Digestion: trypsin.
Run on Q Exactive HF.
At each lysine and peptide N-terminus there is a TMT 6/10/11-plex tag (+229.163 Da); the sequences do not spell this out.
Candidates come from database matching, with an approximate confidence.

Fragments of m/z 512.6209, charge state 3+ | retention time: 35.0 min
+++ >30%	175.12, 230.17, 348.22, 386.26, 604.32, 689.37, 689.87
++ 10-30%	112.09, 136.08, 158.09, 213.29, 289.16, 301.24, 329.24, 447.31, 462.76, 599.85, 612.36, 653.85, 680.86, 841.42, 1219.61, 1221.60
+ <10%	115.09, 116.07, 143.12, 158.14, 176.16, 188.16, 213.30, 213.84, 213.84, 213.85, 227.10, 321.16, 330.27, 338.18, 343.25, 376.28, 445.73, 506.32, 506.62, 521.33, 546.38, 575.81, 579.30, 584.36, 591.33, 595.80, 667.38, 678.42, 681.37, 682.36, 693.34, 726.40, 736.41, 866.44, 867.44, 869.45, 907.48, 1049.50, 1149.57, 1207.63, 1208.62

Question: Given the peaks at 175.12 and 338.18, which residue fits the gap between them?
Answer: The step is 163.06; tyrosine (Y) has residue mass 163.06 and matches it.

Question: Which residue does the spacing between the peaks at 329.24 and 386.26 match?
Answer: The gap is 57.02, which matches glycine (G), residue mass 57.02.

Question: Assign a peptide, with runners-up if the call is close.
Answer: VGPENDKYR - very high, 99%

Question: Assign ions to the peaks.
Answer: y1 175.12; y2 338.18; y3++ 348.22; y5++ 462.76; y7++ 575.81; y8 1207.63; y8++ 604.32; b1 329.24; b2 386.26; b4 612.36; b5 726.40; b6 841.42; b7++ 599.85; b8++ 681.37; y1-NH3 158.09; y2-NH3 321.16; y3-NH3 678.42; y5-NH3 907.48; y8-NH3++ 595.80; b7-NH3++ 591.33; a1 301.24; a4 584.36; precursor-H2O+++ 506.62; int PE 227.10; int KY 521.33; imm R-NH3 112.09; imm Y 136.08; tag ion 230.17; y8 M+1 1208.62

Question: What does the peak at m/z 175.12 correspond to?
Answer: m/z 175.12 is labelled y1, which refers to the last residue (R), charge 1+.

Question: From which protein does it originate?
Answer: Fibrinogen gamma chain (FGG, F6W2Y1), residues 300 to 308.

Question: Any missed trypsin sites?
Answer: Yes: after K7 (1 in all).

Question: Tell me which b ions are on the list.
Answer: b1, b2, b4, b5, b6, b7 and b8.